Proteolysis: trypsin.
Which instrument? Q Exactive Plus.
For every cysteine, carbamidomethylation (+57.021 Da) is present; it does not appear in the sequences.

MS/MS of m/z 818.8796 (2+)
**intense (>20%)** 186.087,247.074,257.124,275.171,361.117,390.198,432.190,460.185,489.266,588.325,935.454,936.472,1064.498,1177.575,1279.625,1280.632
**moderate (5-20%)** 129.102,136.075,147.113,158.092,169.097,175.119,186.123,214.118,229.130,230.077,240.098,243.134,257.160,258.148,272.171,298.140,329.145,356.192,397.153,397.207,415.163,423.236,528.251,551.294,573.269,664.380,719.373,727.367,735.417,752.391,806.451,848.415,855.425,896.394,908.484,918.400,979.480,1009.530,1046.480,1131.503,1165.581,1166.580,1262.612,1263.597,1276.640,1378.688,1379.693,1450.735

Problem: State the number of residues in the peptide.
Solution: 14 residues.

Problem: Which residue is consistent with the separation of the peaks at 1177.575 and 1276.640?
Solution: A gap of 99.065 fits valine (V), residue mass 99.068.

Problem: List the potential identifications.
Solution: MDNVLESEMVVDQK (high, 99%)

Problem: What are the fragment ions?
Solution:
129.102  y1-H2O
147.113  y1
186.123  internal NV-CO
214.118  internal NV
230.077  internal DN
243.134  internal LE
247.074  b2
257.160  y2-H2O
258.148  y2-NH3
275.171  y2
329.145  internal DNV
361.117  b3
390.198  y3
432.190  a4
460.185  b4
489.266  y4
573.269  b5
719.373  y6
848.415  y7
935.454  y8
1046.480  y9-H2O
1064.498  y9
1177.575  y10
1276.640  y11
Likely interfering peptide: NAAVNTEEAALQFTR, 2+, precursor 817.91. Ions: y1 175.119, b2 186.087, b3 257.124, b4 356.192, y3 423.236, y4 551.294, y5 664.380, y6 735.417, y7 806.451, y10 1165.581, y11 1279.625, y12 1378.688